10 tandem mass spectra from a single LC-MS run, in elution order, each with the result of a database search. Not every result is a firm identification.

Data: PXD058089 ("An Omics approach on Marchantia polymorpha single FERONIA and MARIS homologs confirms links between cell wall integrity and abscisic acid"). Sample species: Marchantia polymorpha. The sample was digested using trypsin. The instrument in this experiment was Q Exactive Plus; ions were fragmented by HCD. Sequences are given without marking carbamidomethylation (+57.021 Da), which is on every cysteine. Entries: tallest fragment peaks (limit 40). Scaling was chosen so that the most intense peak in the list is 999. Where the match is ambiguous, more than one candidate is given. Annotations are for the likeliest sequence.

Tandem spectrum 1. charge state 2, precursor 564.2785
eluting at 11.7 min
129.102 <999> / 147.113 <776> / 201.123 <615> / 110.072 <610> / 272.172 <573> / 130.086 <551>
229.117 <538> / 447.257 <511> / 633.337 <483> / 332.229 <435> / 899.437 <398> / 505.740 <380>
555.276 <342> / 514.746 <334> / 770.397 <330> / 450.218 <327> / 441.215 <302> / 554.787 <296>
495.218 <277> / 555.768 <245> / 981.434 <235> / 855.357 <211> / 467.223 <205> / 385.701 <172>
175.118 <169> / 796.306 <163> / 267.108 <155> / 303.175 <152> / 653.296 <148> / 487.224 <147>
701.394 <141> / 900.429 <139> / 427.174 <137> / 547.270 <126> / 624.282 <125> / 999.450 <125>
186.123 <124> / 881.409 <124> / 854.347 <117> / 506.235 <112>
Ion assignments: 147.113 is y1, 332.229 is y3, 447.257 is y4, 633.337 is y5, 770.397 is y6, 385.701 is y6++, 899.437 is y7, 450.218 is y7++, 514.746 is y8++, 229.117 is b2, 495.218 is b4, 427.174 is b7++, 981.434 is b8, 129.102 is y1-H2O, 130.086 is y1-NH3, 881.409 is y7-H2O, 441.215 is y7-H2O++, 505.740 is y8-H2O++, 506.235 is y8-NH3++, 201.123 is a2, 467.223 is a4, 555.276 is precursor-H2O++, 555.768 is precursor-NH3++, 186.123 is internal GK, 267.108 is internal EH, 110.072 is Imm-H
ID: VEEHWN[+0.9840]GKK (high, 99%)

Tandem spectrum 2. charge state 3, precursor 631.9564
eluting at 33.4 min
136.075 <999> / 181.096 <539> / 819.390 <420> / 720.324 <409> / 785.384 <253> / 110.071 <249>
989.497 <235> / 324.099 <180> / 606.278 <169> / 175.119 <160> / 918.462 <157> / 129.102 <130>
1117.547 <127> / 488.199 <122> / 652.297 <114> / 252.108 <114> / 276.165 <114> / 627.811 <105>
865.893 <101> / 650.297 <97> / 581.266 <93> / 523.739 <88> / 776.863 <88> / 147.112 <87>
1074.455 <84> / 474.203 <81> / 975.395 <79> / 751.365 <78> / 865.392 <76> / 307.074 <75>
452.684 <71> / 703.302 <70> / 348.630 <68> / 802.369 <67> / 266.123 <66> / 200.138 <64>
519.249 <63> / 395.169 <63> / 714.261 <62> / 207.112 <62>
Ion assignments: 175.119 is y1, 276.165 is y2, 519.249 is y4, 606.278 is y5, 720.324 is y6, 819.390 is y7, 918.462 is y8, 989.497 is y9, 1117.547 is y10, 627.811 is y11++, 785.384 is y14++, 865.392 is y15++, 324.099 is b2, 452.684 is b7++, 975.395 is b8, 488.199 is b8++, 1074.455 is b9, 703.302 is y6-NH3, 802.369 is y7-NH3, 776.863 is y14-NH3++, 266.123 is internal HQ, 110.071 is Imm-H, 136.075 is Imm-Y, 865.893 is y15++ isotope
ID: YCSVEHQAVVNSNETR via the M+1 peak (high, 99%)
Protein's organism: Marchantia polymorpha

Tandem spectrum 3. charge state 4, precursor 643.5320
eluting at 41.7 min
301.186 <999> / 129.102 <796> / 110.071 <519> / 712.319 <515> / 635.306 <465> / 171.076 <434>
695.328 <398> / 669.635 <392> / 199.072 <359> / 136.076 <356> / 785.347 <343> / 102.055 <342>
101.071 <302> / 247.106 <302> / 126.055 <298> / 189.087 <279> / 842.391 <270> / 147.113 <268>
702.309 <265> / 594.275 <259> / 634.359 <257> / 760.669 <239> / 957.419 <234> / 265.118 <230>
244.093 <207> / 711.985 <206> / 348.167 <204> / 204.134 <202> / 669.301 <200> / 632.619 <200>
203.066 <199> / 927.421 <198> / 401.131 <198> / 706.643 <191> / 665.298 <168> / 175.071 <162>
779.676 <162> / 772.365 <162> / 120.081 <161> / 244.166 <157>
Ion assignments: 147.113 is y1, 204.134 is y2, 301.186 is y3, 695.328 is y6, 348.167 is y6++, 842.391 is y7, 957.419 is y8, 635.306 is y11++, 594.275 is y15+++, 632.619 is y16+++, 785.347 is y20+++, 129.102 is y1-H2O, 199.072 is b2-H2O, 401.131 is b4-H2O, 102.055 is a1, 189.087 is a2, 175.071 is internal SS, 203.066 is internal SD, 244.093 is internal DQ, 101.071 is Imm-Q, 110.071 is Imm-H, 120.081 is Imm-F
ID: ESSDQQDTHCLPSKDFPCHPGK via the M+1 peak (fairly high, 90%)

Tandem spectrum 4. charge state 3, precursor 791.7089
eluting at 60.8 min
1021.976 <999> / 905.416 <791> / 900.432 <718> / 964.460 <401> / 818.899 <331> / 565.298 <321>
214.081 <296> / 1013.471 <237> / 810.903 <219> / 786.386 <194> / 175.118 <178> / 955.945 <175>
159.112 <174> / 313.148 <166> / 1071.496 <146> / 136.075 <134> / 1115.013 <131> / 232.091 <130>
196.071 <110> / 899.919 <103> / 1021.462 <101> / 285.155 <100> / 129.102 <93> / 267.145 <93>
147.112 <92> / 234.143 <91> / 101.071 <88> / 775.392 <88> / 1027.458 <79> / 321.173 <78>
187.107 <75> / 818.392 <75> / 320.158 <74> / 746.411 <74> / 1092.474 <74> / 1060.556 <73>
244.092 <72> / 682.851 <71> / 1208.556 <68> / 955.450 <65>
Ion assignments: 175.118 is y1, 682.851 is y11++, 775.392 is y13++, 818.899 is y14++, 900.432 is y15++, 964.460 is y16++, 1021.976 is y17++, 1071.496 is y18++, 1115.013 is y19++, 232.091 is b3, 955.450 is y16-H2O++, 955.945 is y16-NH3++, 1013.471 is y17-NH3++, 214.081 is b3-H2O, 313.148 is b4-H2O, 159.112 is internal SV-CO, 187.107 is internal SV, 244.092 is internal DQ, 101.071 is Imm-Q, 136.075 is Imm-Y
ID: GSSVDQYSNARP[+15.9949]ISENNYLSR (very low, 35%)

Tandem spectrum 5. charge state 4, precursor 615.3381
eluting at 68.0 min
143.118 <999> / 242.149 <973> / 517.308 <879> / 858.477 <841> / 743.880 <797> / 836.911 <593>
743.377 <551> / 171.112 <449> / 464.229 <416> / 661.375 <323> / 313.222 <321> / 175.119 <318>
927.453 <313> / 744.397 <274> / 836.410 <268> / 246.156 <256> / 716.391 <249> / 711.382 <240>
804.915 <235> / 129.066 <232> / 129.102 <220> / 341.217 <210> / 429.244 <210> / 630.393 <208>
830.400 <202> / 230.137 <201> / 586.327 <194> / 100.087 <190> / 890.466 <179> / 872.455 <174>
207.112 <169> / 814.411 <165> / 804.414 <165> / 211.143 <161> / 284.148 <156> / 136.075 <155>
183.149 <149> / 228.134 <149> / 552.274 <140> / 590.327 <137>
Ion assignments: 429.244 is y4, 830.400 is y8, 927.453 is y9, 464.229 is y9++, 661.375 is b13++, 858.477 is b17++, 129.102 is y1-H2O, 207.112 is b4-H2O++
ID: KSSQLGPN[+0.9840]GKPLIPLPSGEQPGQK (low, 45%)

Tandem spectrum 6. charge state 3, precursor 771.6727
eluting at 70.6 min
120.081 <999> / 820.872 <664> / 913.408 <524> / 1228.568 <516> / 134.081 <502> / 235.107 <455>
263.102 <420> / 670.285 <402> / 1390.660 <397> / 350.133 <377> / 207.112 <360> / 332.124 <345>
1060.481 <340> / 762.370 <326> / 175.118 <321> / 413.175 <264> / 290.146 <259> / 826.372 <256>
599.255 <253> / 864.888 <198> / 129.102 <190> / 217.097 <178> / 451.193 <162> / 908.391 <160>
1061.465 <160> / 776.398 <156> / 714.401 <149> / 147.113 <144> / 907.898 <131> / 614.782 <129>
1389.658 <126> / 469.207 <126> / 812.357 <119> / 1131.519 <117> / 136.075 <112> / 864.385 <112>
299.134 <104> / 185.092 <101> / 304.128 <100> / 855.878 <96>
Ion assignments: 175.118 is y1, 290.146 is y2, 599.255 is y5, 670.285 is y6, 826.372 is y8, 913.408 is y9, 1060.481 is y10, 1131.519 is y11, 1228.568 is y12, 614.782 is y12++, 820.872 is y16++, 864.385 is y17++, 907.898 is y18++, 263.102 is b2, 350.133 is b3, 812.357 is y16-NH3++, 855.878 is y17-NH3++, 332.124 is b3-H2O, 235.107 is a2, 185.092 is internal SP, 299.134 is internal PSN, 413.175 is internal PSNN, 120.081 is Imm-F, 864.888 is y17++ isotope
ID: FDSFSSPSNNPAFSGVAGHDDR via the M+2 peak (high, 99%)

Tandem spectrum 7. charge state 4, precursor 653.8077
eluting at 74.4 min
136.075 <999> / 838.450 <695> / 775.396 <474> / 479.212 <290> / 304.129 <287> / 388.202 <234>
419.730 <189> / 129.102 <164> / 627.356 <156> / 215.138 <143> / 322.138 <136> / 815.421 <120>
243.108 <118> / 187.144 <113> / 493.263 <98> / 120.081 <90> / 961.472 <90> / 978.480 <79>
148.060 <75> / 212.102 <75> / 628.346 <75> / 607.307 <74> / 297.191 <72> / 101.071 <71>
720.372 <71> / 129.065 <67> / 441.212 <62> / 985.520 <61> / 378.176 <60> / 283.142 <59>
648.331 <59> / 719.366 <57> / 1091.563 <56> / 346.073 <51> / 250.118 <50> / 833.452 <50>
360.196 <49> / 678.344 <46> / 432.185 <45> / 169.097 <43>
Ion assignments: 148.060 is y1, 479.212 is y4, 607.307 is y5, 678.344 is y6, 775.396 is y7, 388.202 is y7++, 129.065 is b2, 243.108 is b3, 101.071 is a2, 169.097 is internal PA, 297.191 is internal PAK, 628.346 is internal PAKPSF, 120.081 is Imm-F, 136.075 is Imm-Y
ID: GANYAAN[+0.9840]VVIQHSSCTYPAKPSFE (medium, 65%) / GANYAANVVIQ[+0.9840]HSSCTYPAKPSFE (very low, 15%) / GAN[+0.9840]YAANVVIQHSSCTYPAKPSFE (very low, 10%)
Protein's organism: Marchantia polymorpha

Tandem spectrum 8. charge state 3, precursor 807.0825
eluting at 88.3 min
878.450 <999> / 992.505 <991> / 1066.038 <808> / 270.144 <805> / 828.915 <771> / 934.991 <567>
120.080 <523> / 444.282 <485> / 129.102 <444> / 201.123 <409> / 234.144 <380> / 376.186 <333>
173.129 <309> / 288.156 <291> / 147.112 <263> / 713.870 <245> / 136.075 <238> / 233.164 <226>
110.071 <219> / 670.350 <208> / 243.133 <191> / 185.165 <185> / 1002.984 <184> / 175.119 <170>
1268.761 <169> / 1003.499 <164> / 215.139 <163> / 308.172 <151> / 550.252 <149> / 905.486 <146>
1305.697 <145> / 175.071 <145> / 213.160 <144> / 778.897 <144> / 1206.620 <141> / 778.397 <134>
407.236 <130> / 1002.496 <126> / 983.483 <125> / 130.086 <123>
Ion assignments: 147.112 is y1, 234.144 is y2, 444.282 is y4, 670.350 is y12++, 713.870 is y13++, 778.397 is y14++, 828.915 is y15++, 878.450 is y16++, 934.991 is y17++, 1066.038 is y19++, 175.071 is b2, 288.156 is b3, 550.252 is b5, 129.102 is y1-H2O, 130.086 is y1-NH3, 270.144 is b3-H2O, 173.129 is internal SL-CO, 185.165 is internal IV-CO, 201.123 is internal SL, 213.160 is internal IV, 376.186 is internal LFD, 120.080 is Imm-F, 778.897 is y14++ isotope
ID: SSLFDIVTESGPRPMVEEPLSK via the M+1 peak (high, 99%)

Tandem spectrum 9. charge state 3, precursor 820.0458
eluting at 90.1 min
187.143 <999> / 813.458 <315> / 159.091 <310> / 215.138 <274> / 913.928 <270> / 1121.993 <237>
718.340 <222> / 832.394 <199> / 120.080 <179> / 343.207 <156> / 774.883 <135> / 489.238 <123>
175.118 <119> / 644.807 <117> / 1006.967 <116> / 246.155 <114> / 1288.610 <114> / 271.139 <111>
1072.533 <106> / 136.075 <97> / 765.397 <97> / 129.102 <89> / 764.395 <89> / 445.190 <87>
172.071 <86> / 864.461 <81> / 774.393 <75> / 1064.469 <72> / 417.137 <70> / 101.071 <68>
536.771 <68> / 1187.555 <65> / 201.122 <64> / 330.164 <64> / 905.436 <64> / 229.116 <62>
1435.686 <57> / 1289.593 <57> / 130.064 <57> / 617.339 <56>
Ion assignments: 175.118 is y1, 246.155 is y2, 489.238 is y5, 617.339 is y6, 813.458 is y8, 1072.533 is y11, 536.771 is y11++, 1187.555 is y12, 1288.610 is y13, 644.807 is y13++, 1435.686 is y14, 718.340 is y14++, 774.883 is y15++, 832.394 is y16++, 913.928 is y17++, 1006.967 is y18++, 1121.993 is y20++, 215.138 is b2, 330.164 is b3, 445.190 is b4, 187.143 is a2, 201.122 is internal ID-CO, 229.116 is internal ID, 417.137 is internal DDW, 120.080 is Imm-F, 136.075 is Imm-Y, 159.091 is Imm-W
ID: TIDDWYDLFTDSGDPVKGGEAR via the M+1 peak (high, 99%)
Protein's organism: Marchantia polymorpha

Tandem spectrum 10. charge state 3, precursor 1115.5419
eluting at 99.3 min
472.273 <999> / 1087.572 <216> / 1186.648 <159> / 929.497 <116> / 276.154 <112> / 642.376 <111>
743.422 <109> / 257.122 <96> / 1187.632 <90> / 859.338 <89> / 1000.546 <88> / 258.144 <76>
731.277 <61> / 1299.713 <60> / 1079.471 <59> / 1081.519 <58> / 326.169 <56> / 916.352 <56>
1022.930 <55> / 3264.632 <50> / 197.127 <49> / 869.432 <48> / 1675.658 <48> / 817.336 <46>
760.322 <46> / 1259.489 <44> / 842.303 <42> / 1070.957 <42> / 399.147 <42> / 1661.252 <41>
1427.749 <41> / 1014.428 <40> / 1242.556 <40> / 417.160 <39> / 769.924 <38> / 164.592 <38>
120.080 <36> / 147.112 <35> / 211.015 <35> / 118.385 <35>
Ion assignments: 147.112 is y1, 276.154 is y2, 472.273 is y4, 642.376 is y6, 743.422 is y7, 929.497 is y8, 1000.546 is y9, 1087.572 is y10, 1186.648 is y11, 1299.713 is y12, 417.160 is b4, 731.277 is b7, 859.338 is b8, 916.352 is b9, 1675.658 is b16, 258.144 is y2-H2O, 399.147 is b4-H2O, 842.303 is b8-NH3, 197.127 is internal PV, 257.122 is internal QQ, 326.169 is internal PVE
ID: AESEANEQGPM[+15.9949]VTEADIQQIVSAWTGIPVEK via the M+1 peak (fairly high, 95%)